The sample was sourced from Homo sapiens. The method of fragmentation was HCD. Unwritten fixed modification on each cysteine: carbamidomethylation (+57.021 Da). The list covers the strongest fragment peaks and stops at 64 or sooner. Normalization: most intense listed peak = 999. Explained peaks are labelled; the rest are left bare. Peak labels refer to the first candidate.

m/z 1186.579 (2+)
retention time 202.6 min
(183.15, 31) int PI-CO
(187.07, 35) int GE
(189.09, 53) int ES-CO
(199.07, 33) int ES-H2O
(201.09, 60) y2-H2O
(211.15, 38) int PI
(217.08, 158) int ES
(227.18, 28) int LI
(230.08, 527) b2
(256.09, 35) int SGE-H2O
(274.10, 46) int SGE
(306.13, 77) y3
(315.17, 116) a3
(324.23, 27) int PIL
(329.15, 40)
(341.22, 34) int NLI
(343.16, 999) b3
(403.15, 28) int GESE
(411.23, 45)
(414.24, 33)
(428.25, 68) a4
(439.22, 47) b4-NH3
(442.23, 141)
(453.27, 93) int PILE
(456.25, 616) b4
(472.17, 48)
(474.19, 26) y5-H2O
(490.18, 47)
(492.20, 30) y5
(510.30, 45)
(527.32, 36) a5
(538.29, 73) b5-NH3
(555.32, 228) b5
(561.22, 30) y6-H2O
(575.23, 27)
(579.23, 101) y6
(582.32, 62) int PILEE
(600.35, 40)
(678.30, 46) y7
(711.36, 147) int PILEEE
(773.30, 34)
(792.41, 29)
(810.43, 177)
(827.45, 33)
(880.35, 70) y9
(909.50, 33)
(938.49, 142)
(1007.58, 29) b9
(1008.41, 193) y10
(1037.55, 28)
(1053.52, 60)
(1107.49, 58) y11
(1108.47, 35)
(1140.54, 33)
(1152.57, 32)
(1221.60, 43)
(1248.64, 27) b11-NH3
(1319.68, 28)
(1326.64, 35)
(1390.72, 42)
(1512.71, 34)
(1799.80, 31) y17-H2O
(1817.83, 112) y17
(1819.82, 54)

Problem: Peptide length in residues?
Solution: It has 22 residues.

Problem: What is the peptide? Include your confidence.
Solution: DNLIVPILEEEVQN[+0.9840]SVSGESEA [95%]

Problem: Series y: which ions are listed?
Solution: y3, y5, y6, y7, y9, y10, y11 and y17.

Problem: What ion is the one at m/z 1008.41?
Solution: The identity of the m/z 1008.41 peak is y10: the last 10 residues (QNSVSGESEA), charge 1+.

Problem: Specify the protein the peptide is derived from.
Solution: MOB-like protein phocein (MOB4, Q9Y3A3), residues 204 to 225.